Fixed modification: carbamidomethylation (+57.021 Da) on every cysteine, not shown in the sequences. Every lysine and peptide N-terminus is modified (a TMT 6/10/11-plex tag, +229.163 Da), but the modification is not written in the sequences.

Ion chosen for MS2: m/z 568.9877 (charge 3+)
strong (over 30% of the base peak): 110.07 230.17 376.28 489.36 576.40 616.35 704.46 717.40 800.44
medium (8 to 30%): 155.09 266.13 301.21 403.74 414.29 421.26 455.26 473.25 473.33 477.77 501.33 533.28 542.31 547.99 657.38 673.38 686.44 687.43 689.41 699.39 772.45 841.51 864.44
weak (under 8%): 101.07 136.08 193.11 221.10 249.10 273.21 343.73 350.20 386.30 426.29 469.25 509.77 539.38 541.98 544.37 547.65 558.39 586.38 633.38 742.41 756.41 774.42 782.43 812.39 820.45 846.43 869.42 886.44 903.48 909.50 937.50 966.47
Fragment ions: immonium Q 101.07 | immonium H 110.07 | intact tag 230.17 | int(HQ) 266.13 | a1 273.21 | b1 301.21 | y4-H2O++ 343.73 | y1 376.28 | a2 386.30 | b2 414.29 | y5++ 421.26 | a3 473.33 | y2 489.36 | b3 501.33 | precursor-CH4SO+++ 547.65 | y3-H2O 558.39 | y3 576.40 | b4 616.35 | y4-H2O 686.44 | y4-NH3 687.43 | a5 689.41 | b5-H2O 699.39 | y4 704.46 | b5 717.40 | b6-CH4SO 800.44 | y5 841.51 | b6-H2O 846.43 | b6 864.44 | b7-CH4SO 937.50
Best candidate: AISDTM(+15.99)HQSLK
Assignment confidence: 99%
Molecular formula: C67[13C]8H127N17[15N]2O23S | Precursor error: +7.7 ppm | Explained intensity: 77% | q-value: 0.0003 | Source protein: GntR domain protein (Dhaf_3405, B8FPJ1) | Protein positions: 170-180 | Species: Desulfitobacterium hafniense | Precursor neutral mass: 1703.941 Da

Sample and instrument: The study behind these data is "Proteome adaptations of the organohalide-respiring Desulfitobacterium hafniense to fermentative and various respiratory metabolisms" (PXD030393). Source species: Desulfitobacterium hafniense DCB-2. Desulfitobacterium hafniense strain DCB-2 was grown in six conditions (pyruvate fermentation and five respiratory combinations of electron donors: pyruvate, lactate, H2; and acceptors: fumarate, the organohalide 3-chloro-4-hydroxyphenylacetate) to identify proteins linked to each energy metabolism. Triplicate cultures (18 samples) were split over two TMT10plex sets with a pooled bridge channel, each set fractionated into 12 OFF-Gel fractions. Conditions of this sample: strain: DCB-2; material: cells; extract: OFF-Gel peptide fraction; fraction: 09. Proteolysis was carried out with trypsin. The instrument was Orbitrap Fusion Lumos, and the fragmentation method was HCD.